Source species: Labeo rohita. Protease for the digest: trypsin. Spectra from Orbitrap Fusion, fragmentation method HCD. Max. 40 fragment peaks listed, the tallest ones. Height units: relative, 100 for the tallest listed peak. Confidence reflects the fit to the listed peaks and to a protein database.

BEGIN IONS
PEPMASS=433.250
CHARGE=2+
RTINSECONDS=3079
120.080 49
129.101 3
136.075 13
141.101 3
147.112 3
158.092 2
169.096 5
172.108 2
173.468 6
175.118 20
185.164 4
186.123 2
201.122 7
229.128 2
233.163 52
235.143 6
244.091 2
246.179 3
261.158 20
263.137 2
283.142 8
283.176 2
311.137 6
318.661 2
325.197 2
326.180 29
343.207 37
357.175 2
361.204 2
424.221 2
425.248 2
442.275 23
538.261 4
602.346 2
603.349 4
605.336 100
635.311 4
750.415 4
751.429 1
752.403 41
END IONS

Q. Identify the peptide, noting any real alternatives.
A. IFYVPAR
Probability correct: 99%

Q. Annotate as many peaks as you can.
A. imm. F (120.080), imm. Y (136.075), internal PA-28 (141.101), y1-17 (158.092), internal PA (169.096), y1 (175.118), y2-17 (229.128), a2 (233.163), internal YV-28 (235.143), b2 (261.158), internal YV (263.137), internal FY-28 (283.142), internal FY (311.137), y3-18 (325.197), y3-17 (326.180), y3 (343.207), b3 (424.221), y4-17 (425.248), y4 (442.275), y5 (605.336), y6 (752.403)

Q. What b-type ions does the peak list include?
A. b2 and b3.